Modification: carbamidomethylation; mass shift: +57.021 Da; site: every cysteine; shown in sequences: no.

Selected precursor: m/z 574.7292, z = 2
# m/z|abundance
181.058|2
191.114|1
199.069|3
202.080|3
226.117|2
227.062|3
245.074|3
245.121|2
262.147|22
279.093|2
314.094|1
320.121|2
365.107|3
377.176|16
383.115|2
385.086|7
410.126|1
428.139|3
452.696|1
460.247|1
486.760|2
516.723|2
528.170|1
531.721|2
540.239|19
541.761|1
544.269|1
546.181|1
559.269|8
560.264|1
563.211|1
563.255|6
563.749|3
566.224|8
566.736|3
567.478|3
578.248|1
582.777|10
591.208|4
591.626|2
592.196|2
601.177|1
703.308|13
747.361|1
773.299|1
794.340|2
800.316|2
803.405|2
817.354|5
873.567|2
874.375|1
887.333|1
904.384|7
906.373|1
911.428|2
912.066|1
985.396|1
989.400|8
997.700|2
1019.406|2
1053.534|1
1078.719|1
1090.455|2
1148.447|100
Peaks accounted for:
- b2-H2O, 227.062
- b2, 245.074
- y2-NH3, 245.121
- y2, 262.147
- b3-H2O, 314.094
- y3, 377.176
- b4-H2O, 428.139
- y7(2+), 452.696
- y4, 540.239
- p-NH3(2+), 566.224
- b5-H2O, 591.208
- b5-NH3, 592.196
- y5, 703.308
- y6-NH3, 800.316
- y6, 817.354
- y7, 904.384
- y8, 1019.406
- p, 1148.447
Sequences that fit:
1. EDSNYYDSR, probability 0.99
Modified residues: none
Elemental formula: C47H65N13O21
Theoretical neutral mass: 1147.4418 Da
Mass error: +1.8 ppm
Matched intensity: 66%
Bond coverage: 7 of 8
Observed mass: 1147.444 Da
Stretches of unproven order: S8-R9

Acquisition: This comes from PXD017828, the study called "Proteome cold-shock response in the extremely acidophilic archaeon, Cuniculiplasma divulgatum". Derived from Cuniculiplasma divulgatum. Protease used: trypsin.